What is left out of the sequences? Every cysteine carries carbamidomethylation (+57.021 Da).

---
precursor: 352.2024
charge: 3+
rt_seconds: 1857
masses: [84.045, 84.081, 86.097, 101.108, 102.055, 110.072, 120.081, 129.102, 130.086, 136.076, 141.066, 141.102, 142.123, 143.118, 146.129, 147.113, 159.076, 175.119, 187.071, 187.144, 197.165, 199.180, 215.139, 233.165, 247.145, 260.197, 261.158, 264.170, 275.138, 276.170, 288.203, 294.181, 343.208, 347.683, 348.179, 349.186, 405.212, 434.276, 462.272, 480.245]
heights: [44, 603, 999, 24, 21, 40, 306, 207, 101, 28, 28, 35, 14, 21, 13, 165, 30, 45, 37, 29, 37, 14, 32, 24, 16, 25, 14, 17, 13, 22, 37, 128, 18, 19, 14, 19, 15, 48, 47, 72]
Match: KYGLIGEFK [confident, 99%]
Precursor error: -0.5 ppm | Intensity explained: 86% | Measured neutral mass: 1053.585 Da | Order taken from the database: K1-G3, G6-E7
Annotated peaks: {"imm E-H2O": 84.045, "imm K-NH3": 84.081, "imm L/I": 86.097, "a1": 101.108, "imm E": 102.055, "imm F": 120.081, "y1-H2O": 129.102, "y1-NH3": 130.086, "imm Y": 136.076, "y1": 147.113, "internal GE-CO": 159.076, "internal GE": 187.071, "a2": 264.170, "b2-NH3": 275.138, "y2-H2O": 276.170, "y2": 294.181, "b3": 349.186, "y3-H2O": 405.212, "a4": 434.276, "b4": 462.272, "y4": 480.245}

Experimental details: For digestion, trypsin was used. Dissociation method: HCD.